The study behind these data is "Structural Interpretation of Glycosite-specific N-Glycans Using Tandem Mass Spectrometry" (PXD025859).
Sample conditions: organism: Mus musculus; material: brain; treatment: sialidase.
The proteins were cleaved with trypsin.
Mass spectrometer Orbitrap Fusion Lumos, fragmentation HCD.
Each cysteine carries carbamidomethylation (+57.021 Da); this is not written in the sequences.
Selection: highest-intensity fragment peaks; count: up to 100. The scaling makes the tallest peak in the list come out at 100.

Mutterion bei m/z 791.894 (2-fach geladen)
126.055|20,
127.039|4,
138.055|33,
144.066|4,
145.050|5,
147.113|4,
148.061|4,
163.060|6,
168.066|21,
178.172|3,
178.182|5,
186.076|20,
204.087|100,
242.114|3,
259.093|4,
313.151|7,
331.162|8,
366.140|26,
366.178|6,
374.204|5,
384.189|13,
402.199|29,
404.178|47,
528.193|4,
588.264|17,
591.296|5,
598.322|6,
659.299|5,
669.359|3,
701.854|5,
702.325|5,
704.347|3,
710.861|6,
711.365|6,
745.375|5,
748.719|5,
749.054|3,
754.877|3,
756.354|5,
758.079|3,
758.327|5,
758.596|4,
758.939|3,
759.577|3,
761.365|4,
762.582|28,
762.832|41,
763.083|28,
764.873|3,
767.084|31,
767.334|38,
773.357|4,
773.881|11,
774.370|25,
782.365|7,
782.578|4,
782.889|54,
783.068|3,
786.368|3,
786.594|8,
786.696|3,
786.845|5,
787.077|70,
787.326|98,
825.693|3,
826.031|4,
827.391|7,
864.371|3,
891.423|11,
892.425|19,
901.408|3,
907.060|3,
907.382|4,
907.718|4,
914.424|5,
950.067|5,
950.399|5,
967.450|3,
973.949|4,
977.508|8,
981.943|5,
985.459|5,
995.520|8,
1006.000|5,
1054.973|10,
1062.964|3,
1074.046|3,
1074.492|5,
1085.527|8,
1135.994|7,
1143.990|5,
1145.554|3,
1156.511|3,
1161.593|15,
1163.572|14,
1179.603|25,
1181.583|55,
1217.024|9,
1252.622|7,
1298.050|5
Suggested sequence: ASTAAPVASPAAPSPGSSG
Est. probability: 90%
Other candidates: -
Modified residues: none
Elemental formula: C66H107N19O26
Theoretical neutral mass: 1581.7635 Da
Intensity explained: 28%
Backbone bonds with an ion: 8 of 18
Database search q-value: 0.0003
From protein: Synapsin-1 (Syn1, O88935)
Organism: Mus musculus
Precursor neutral mass: 1581.773 Da
Specificity: one end was not made by the enzyme
Order taken from the database: A1-A4, P6-V7, P10-A11, P13-S14, P15-G19
Labelled peaks: 1181.583 (y14+), 782.889 (precursor-H2O++), 404.178 (y5+), 402.199 (b5+), 1179.603 (b14+), 588.264 (y7+), 1161.593 (b14-H2O+), 1163.572 (y14-H2O+), 384.189 (b5-H2O+), 995.520 (b12+), 331.162 (b4+), 977.508 (b12-H2O+), 1252.622 (y15+), 313.151 (b4-H2O+), 827.391 (y10+), 598.322 (b7+), 985.459 (y12+), 374.204 (a5+), 659.299 (y8+), 914.424 (y11+), 967.450 (y12-H2O+), 242.114 (b3-H2O+), 669.359 (b8+)